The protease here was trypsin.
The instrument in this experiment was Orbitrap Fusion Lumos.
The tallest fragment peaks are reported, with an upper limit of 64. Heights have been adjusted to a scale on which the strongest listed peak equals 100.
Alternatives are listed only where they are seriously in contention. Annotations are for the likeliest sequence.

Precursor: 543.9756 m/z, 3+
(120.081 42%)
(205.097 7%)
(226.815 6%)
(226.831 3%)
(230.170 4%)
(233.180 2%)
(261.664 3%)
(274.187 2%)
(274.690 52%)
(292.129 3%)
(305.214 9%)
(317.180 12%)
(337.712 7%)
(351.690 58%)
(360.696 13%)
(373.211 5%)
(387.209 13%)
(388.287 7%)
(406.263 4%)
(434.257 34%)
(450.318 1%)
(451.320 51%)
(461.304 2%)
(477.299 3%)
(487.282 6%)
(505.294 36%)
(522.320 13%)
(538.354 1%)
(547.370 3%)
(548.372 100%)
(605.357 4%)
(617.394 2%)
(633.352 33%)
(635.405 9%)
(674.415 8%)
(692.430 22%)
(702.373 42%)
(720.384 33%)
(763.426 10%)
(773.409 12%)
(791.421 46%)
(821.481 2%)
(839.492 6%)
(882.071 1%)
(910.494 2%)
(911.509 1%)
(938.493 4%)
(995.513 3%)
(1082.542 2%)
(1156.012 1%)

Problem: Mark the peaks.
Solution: 451.320 y1 | 548.372 y2 | 274.690 y2++ | 635.405 y3 | 692.430 y4 | 839.492 y5 | 434.257 b1 | 505.294 b2 | 633.352 b3 | 720.384 b4 | 791.421 b5 | 938.493 b6 | 995.513 b7 | 1082.542 b8 | 617.394 y3-H2O | 674.415 y4-H2O | 337.712 y4-H2O++ | 821.481 y5-H2O | 487.282 b2-H2O | 702.373 b4-H2O | 773.409 b5-H2O | 406.263 a1 | 477.299 a2 | 605.357 a3 | 763.426 a5 | 910.494 a6 | 205.097 FG internal | 292.129 FGS internal | 120.081 imm(F) | 305.214 intact tag

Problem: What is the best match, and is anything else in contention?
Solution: [+304.2071]-EAQSAFGSPK[+304.2071]
Chance of being right: 0.99

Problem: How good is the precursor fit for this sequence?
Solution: Against the calculated m/z of 543.9746, the error is +1.9 ppm.